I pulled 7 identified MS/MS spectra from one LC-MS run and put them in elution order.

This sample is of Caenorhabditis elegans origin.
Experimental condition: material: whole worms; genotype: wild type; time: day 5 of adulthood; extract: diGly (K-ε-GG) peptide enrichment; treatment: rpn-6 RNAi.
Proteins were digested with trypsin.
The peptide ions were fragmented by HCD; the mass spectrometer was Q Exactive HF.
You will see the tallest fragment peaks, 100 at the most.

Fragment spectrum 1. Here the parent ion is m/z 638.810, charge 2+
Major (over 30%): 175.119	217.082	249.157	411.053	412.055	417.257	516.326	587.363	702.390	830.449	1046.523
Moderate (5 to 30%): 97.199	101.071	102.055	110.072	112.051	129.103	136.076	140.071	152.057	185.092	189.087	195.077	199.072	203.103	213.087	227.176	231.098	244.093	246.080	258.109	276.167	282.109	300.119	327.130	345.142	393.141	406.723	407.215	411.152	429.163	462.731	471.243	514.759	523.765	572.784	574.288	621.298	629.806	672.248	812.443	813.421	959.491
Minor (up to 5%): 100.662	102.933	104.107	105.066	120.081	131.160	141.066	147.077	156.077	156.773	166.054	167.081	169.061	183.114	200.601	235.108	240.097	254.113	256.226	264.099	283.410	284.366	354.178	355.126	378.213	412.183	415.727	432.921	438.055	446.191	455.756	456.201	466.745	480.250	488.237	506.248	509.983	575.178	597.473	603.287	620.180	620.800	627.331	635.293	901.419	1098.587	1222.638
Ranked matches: {"ETSEQDAVK(+114.04)R": "99%"}
Bond coverage: 9 of 9 | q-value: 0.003 | Termini: one end was not made by the enzyme | Residues the ladder does not order: none
Peak labels:
y1	175.119
y2	417.257
y3	516.326
y4	587.363
y5	702.390
y6	830.449
y6^2+	415.727
y7	959.491
y7^2+	480.250
y8	1046.523
y8^2+	523.765
y9^2+	574.288
b2	231.098
y6-H2O	812.443
y6-NH3	813.421
y6-H2O^2+	406.723
y6-NH3^2+	407.215
y7-H2O^2+	471.243
y8-H2O^2+	514.759
b2-H2O	213.087
b3-H2O	300.119
b4-H2O	429.163
b6-H2O	672.248
a1	102.055
a2	203.103
p-H2O^2+	629.806
int. TS	189.087
int. SE-H2O	199.072
int. SE	217.082
int. EQ-H2O	240.097
int. QD	244.093
int. EQ	258.109
int. SEQ-H2O	327.130
int. SEQ	345.142
int. TSEQ	446.191
imm Q	101.071

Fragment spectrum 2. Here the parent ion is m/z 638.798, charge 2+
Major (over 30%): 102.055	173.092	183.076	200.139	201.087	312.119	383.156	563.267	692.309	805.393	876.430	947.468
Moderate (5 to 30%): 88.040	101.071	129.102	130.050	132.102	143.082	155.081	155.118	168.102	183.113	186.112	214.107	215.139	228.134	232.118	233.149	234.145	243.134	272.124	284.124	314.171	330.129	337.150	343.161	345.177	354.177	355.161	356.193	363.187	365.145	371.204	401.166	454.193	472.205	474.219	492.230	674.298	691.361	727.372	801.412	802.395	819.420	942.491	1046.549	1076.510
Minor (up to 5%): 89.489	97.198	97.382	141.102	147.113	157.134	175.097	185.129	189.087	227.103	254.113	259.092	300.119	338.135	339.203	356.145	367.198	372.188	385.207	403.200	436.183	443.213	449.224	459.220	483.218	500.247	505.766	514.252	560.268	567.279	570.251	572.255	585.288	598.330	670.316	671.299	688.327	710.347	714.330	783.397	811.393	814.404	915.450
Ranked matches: {"EAEAALEAEESK": "99%"}
Bond coverage: 10 of 11 | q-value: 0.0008 | Termini: one end was not made by the enzyme | Residues the ladder does not order: E1-A2
Peak labels:
y1	147.113
y2	234.145
y3	363.187
y4	492.230
y5	563.267
y6	692.309
y7	805.393
y7^2+	403.200
y8	876.430
y9	947.468
y10	1076.510
b2	201.087
b3	330.129
b4	401.166
b5	472.205
b6	585.288
b7	714.330
y1-H2O	129.102
y3-H2O	345.177
y4-H2O	474.219
y6-H2O	674.298
b2-H2O	183.076
b3-H2O	312.119
b4-H2O	383.156
b5-H2O	454.193
b6-H2O	567.279
a1	102.055
a2	173.092
int. AA	143.082
int. AL-CO	157.134
int. AL	185.129
int. LE-CO	215.139
int. LE	243.134
int. AEA-H2O	254.113
int. EE	259.092
int. AEA	272.124
int. ALE	314.171
int. AEAA	343.161
int. EAAL	385.207
int. LEAE	443.213

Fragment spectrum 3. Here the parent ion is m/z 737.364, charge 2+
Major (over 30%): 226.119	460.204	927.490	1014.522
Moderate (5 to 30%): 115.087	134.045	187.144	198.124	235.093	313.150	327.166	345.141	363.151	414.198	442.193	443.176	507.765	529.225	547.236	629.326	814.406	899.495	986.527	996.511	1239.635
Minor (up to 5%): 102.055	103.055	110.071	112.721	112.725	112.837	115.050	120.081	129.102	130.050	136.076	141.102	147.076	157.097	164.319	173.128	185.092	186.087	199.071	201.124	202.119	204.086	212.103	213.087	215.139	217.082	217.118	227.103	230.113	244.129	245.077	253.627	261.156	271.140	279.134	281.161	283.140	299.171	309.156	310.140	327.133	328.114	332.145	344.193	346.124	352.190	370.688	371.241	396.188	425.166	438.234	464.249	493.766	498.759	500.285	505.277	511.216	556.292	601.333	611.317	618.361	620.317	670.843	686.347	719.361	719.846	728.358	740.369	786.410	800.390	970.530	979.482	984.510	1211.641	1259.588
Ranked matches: {"TIREEGQISPQTD": "99%"}
Bond coverage: 11 of 12 | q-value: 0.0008 | Termini: one end was not made by the enzyme | Residues the ladder does not order: T1-I2
Peak labels:
y1	134.045
y2	235.093
y3	363.151
y4	460.204
y5	547.236
y11	1259.588
b2	215.139
b3	371.241
b4	500.285
b5	629.326
b6	686.347
b7	814.406
b8	927.490
b8^2+	464.249
b9	1014.522
b9^2+	507.765
b10^2+	556.292
b11	1239.635
b11^2+	620.317
b12^2+	670.843
y2-H2O	217.082
y3-H2O	345.141
y3-NH3	346.124
y4-H2O	442.193
y4-NH3	443.176
y5-H2O	529.225
b5-H2O	611.317
b9-H2O	996.511
b9-H2O^2+	498.759
a2	187.144
a5	601.333
a7	786.410
a8	899.495
a9	986.527
a11	1211.641
p-H2O^2+	728.358
int. SP-CO	157.097
int. IS-CO	173.128
int. SP	185.092
int. GQ	186.087
int. PQ-CO	198.124
int. IS	201.124
int. QT-CO	202.119
int. QT-H2O	212.103
int. PQ	226.119
int. QT	230.113
int. GQI	299.171
int. PQT-H2O	309.156
int. SPQ	313.150
int. PQT	327.166
int. SPQT	414.198
imm E	102.055

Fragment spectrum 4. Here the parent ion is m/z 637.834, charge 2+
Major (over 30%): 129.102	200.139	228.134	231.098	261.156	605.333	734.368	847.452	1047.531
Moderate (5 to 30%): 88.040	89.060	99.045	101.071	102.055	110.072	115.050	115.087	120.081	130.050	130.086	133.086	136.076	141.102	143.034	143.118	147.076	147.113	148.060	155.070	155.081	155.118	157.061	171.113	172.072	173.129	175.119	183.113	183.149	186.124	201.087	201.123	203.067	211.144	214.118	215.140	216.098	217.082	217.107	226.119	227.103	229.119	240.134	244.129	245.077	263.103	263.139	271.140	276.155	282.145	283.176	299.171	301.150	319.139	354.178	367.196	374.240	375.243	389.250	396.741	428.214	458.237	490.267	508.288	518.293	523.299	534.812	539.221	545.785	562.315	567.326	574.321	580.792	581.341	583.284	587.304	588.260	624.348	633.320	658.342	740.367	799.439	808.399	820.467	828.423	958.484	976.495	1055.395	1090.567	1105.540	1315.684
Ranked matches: {"NLAEITDEK(+114.04)K": "98%"}
Bond coverage: 8 of 9 | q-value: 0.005 | Termini: one end was not made by the enzyme | Residues the ladder does not order: N1-L2
Peak labels:
y1	147.113
y2	389.250
y3	518.293
y4	633.320
y5	734.368
y6	847.452
y7	976.495
y8	1047.531
b2	228.134
b3	299.171
b4	428.214
y1-H2O	129.102
y1-NH3	130.086
y7-H2O	958.484
b3-NH3	282.145
a2	200.139
int. TDEK(+114.04)	588.260
imm D	88.040
imm E	102.055

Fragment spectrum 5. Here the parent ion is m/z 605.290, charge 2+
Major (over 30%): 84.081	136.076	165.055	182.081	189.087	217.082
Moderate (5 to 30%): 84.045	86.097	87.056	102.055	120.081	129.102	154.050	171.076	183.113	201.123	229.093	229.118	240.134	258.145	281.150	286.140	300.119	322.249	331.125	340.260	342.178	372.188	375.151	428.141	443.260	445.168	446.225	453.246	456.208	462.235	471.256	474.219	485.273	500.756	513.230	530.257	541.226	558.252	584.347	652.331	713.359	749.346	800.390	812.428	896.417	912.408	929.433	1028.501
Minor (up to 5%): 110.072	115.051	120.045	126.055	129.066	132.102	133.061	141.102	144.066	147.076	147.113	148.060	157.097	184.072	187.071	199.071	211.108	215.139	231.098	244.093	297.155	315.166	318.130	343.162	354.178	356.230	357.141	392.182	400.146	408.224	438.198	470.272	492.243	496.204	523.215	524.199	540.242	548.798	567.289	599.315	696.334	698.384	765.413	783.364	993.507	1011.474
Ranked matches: {"SENNLK(+114.04)EVY": "99%"}
Bond coverage: 7 of 8 | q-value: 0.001 | Termini: one end was not made by the enzyme | Residues the ladder does not order: S1-E2
Peak labels:
y1	182.081
y2	281.150
y4	652.331
y5	765.413
y7	993.507
b2	217.082
b3	331.125
b4	445.168
b5	558.252
b6	800.390
b7	929.433
b8	1028.501
y3-H2O	392.182
b2-H2O	199.071
b4-NH3	428.141
b5-H2O	540.242
b5-NH3	541.226
b6-NH3	783.364
b7-NH3	912.408
b8-NH3	1011.474
a2	189.087
a5	530.257
int. EV-CO	201.123
int. EV-H2O	211.108
int. NN	229.093
int. EV	229.118
int. EN	244.093
int. NNL	342.178
int. K(+114.04)E-H2O	354.178
int. LK(+114.04)	356.230
int. K(+114.04)E	372.188
int. K(+114.04)EV-H2O	453.246
int. NLK(+114.04)	470.272
int. K(+114.04)EV	471.256
int. LK(+114.04)E	485.273
int. NLK(+114.04)E	599.315
imm E-H2O	84.045
imm L/I	86.097
imm N	87.056
imm E	102.055
imm Y	136.076

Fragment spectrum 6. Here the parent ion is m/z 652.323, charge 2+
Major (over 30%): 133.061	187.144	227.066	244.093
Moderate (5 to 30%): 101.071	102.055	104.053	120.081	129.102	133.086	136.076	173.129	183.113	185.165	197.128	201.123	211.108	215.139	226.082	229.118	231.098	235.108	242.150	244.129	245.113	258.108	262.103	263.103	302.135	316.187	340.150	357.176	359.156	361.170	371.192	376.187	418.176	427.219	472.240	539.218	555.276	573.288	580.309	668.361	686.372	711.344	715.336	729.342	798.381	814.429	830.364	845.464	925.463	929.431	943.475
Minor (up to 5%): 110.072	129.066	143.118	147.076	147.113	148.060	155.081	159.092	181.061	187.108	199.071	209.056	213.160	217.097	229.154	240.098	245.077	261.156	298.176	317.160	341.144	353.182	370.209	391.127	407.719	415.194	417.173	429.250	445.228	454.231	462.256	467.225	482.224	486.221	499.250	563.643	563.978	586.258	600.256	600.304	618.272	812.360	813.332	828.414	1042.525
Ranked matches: {"TITEQIQEVEN": "99%"}
Bond coverage: 9 of 10 | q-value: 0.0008 | Termini: one end was not made by the enzyme | Residues the ladder does not order: T1-I2
Peak labels:
y1	133.061
y2	262.103
y3	361.170
y5	618.272
b2	215.139
b3	316.187
b4	445.228
b5	573.288
b6	686.372
b7	814.429
b8	943.475
y2-H2O	244.093
y2-NH3	245.077
y5-H2O	600.256
b2-H2O	197.128
b3-H2O	298.176
b4-H2O	427.219
b5-H2O	555.276
b6-H2O	668.361
b8-H2O	925.463
a2	187.144
int. TEQ-H2O	341.144
int. EQI-H2O	353.182
int. QEV	357.176
int. TEQ	359.156
int. QIQ	370.209
int. EQI	371.192
int. ITEQ	472.240
int. QEVE	486.221
int. EQIQ	499.250
imm Q	101.071
imm E	102.055

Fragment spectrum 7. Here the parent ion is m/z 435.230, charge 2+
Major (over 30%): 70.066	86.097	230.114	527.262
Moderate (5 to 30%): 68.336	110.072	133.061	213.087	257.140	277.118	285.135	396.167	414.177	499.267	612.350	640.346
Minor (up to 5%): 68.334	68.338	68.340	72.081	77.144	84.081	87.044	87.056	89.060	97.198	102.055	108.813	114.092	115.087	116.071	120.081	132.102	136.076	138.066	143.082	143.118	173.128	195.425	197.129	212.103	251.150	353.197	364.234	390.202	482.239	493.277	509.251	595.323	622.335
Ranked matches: {"HFELLPN": "98%"}
Bond coverage: 5 of 6 | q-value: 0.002 | Termini: one end was not made by the enzyme | Residues the ladder does not order: H1-F2
Peak labels:
y1	133.061
y2	230.114
b2	285.135
b3	414.177
b4	527.262
b5	640.346
y2-H2O	212.103
y2-NH3	213.087
b3-H2O	396.167
b4-H2O	509.251
b5-H2O	622.335
a2	257.140
a4	499.267
a5	612.350
int. FE	277.118
int. FEL	390.202
imm P	70.066
imm L/I	86.097
imm N	87.056
imm E	102.055
imm H	110.072
imm F	120.081